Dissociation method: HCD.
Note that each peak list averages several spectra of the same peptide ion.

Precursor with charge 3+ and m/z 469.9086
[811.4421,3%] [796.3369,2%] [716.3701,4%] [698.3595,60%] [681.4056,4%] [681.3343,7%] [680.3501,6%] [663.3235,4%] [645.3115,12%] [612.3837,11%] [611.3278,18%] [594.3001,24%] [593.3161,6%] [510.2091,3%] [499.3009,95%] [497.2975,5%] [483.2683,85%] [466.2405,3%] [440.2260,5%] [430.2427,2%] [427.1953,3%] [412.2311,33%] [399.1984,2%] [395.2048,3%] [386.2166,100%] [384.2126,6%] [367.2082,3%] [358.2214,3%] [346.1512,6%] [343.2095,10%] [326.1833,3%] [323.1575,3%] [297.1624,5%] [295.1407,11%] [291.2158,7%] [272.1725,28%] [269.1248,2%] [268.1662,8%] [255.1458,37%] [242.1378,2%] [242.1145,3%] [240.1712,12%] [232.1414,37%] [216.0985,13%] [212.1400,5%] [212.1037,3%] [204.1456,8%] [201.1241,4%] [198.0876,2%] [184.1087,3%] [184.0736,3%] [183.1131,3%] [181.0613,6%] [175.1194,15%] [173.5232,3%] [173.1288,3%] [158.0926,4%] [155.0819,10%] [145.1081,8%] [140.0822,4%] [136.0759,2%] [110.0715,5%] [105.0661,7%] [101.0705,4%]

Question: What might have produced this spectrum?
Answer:
1. [+144.1021]-SPGIISQAS[+79.9663]APR (confidence 0.99)

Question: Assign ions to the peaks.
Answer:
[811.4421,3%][y8-H3PO4+] [796.3369,2%][y7+] [716.3701,4%][unassigned] [698.3595,60%][y7-H3PO4+] [681.4056,4%][b6-H2O+] [681.3343,7%][unassigned] [680.3501,6%][unassigned] [663.3235,4%][unassigned] [645.3115,12%][unassigned] [612.3837,11%][b5+] [611.3278,18%][y6-H3PO4+] [594.3001,24%][unassigned] [593.3161,6%][unassigned] [510.2091,3%][y4+] [499.3009,95%][b4+] [497.2975,5%][unassigned] [483.2683,85%][y5-H3PO4+] [466.2405,3%][unassigned] [440.2260,5%][unassigned] [430.2427,2%][unassigned] [427.1953,3%][unassigned] [412.2311,33%][y4-H3PO4+] [399.1984,2%][unassigned] [395.2048,3%][unassigned] [386.2166,100%][b3+] [384.2126,6%][unassigned] [367.2082,3%][unassigned] [358.2214,3%][a3+] [346.1512,6%][y6-H2O++] [343.2095,10%][y3+] [326.1833,3%][y3-NH3+] [323.1575,3%][unassigned] [297.1624,5%][unassigned] [295.1407,11%][unassigned] [291.2158,7%][unassigned] [272.1725,28%][y2+] [269.1248,2%][unassigned] [268.1662,8%][internal-PGI] [255.1458,37%][y2-NH3+] [242.1378,2%][y5-H3PO4++] [242.1145,3%][unassigned] [240.1712,12%][unassigned] [232.1414,37%][b1+] [216.0985,13%][internal-SQ] [212.1400,5%][unassigned] [212.1037,3%][unassigned] [204.1456,8%][a1+] [201.1241,4%][internal-IS] [198.0876,2%][internal-SQ-H2O] [184.1087,3%][unassigned] [184.0736,3%][unassigned] [183.1131,3%][internal-IS-H2O] [181.0613,6%][unassigned] [175.1194,15%][y1+] [173.5232,3%][unassigned] [173.1288,3%][internal-IS-CO] [158.0926,4%][y1-NH3+] [155.0819,10%][internal-PG] [145.1081,8%][whole tag] [140.0822,4%][unassigned] [136.0759,2%][unassigned] [110.0715,5%][unassigned] [105.0661,7%][unassigned] [101.0705,4%][Q immonium]

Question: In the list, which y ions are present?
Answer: y1, y2, y3, y4 and y7.

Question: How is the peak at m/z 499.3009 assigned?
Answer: The m/z 499.3009 peak is b4+, meaning the first 4 residues (SPGI), charge 1+.

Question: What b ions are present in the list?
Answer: b1, b3, b4 and b5.